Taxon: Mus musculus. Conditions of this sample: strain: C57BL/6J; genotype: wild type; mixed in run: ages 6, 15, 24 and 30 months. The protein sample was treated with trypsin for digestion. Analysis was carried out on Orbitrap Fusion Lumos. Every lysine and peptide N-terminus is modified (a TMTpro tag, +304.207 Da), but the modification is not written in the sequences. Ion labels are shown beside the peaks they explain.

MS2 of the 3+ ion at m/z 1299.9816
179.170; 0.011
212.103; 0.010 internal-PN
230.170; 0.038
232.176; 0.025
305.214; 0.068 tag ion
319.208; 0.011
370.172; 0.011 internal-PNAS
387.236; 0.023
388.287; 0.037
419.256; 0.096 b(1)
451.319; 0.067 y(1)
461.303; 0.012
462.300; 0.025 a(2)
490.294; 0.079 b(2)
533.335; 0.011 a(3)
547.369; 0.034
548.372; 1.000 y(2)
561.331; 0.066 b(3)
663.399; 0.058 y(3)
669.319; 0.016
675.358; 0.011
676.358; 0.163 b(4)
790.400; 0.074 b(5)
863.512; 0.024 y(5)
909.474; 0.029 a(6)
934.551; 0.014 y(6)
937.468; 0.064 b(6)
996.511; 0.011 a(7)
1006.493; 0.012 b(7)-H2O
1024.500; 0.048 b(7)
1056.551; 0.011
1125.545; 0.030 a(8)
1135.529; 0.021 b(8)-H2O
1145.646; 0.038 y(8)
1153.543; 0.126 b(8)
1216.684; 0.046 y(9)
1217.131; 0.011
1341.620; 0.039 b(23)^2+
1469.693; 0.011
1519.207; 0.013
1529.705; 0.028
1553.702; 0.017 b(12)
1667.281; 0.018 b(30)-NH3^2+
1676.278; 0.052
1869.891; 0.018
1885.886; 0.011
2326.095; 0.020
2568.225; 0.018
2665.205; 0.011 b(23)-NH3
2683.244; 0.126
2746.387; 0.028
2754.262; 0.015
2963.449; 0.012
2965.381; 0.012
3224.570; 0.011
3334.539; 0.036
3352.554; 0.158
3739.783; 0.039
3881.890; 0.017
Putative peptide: NAADNFSEPSESSGAITARDEIDAPNASLDPK, almost certain, 99%
Mods: only the fixed ones
Formula: C152[13C]14H263N41[15N]4O62
Precursor error: +1.8 ppm
Explained intensity: 72%
Bonds covered: 16 of 31
Protein match: Titin (Ttn, A2ASS6)
Residues: 26470-26501
Order not fixed by the main ion series: P9-S12, S13-D23, P25-N26, S28-L29